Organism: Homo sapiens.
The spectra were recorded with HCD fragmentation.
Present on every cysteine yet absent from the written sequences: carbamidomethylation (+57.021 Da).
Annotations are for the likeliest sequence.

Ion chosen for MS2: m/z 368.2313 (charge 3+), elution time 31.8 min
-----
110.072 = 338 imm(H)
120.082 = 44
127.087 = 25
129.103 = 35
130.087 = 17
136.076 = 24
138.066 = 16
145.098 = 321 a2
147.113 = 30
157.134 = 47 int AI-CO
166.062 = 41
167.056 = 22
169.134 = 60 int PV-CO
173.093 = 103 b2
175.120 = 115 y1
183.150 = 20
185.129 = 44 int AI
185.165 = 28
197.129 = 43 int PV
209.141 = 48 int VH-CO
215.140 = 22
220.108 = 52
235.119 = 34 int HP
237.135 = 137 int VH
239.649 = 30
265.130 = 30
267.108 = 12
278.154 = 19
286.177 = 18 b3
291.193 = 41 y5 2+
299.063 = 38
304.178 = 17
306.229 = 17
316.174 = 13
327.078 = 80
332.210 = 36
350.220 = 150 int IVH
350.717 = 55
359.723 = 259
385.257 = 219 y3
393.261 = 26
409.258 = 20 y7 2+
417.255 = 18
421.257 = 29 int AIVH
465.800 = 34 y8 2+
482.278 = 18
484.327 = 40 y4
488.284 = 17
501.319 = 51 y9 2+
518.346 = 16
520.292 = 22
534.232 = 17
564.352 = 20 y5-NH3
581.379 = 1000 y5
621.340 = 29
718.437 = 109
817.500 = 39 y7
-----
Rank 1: TAIVHPVPIR (prob. 0.99)
Modifications: none; Calculated mass: 1101.6659 Da; Error: +5.6 ppm; Explained intensity: 70%; Precursor neutral mass: 1101.672 Da; Residues the ladder does not order: V4-H5, P8-I9